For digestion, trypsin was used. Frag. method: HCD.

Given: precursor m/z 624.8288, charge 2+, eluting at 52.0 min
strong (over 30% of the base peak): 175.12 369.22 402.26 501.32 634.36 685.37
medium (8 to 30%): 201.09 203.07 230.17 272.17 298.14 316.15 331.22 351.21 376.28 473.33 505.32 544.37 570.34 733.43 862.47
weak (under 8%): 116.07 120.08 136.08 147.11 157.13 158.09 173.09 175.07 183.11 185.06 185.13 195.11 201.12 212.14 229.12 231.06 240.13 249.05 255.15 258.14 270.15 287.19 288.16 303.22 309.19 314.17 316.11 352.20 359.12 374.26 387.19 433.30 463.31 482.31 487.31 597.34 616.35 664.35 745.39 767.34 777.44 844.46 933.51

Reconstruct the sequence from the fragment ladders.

A neutral mass of 1247.643 Da follows from the precursor at m/z 624.8288 with charge 2+.

Beginning at water plus a proton (19.018), read the y ions from the C-terminus:
y1 376.28: +357.26 = K(+229.16)
y2 505.32: +129.04 = E
y3 634.36: +129.04 = E
y4 733.43: +99.07 = V
y5 862.47: +129.04 = E
y6 933.51: +71.04 = A
Last y ion to whole peptide (MH+): 315.14 = perhaps E + W (order unknown)

b series | from N-terminus | start H+ (1.007):
b2 203.07: +202.06 = perhaps A + M, or D + S (order unknown)
b3 316.15: +113.08 = L/I
b4 387.19: +71.04 = A

Putting the steps together: [gap 202.06]LAEVEEK(+229.16). This is not a full sequence. L = Leu or Ile.

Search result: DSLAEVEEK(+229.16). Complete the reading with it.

202.06 Da is DS, whose residues add up to 202.059.
Its calculated mass is 1247.645 Da, and the precursor gives 1247.643.

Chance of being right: 99%
Explained peaks: 175.07: a2, 185.06: b2-H2O, 203.07: b2, 230.17: tag ion, 288.16: a3, 298.14: b3-H2O, 314.17: internal LAE, 316.15: b3, 376.28: y1, 387.19: b4, 487.31: y2-H2O, 505.32: y2, 616.35: y3-H2O, 634.36: y3, 733.43: y4, 844.46: y5-H2O, 862.47: y5, 933.51: y6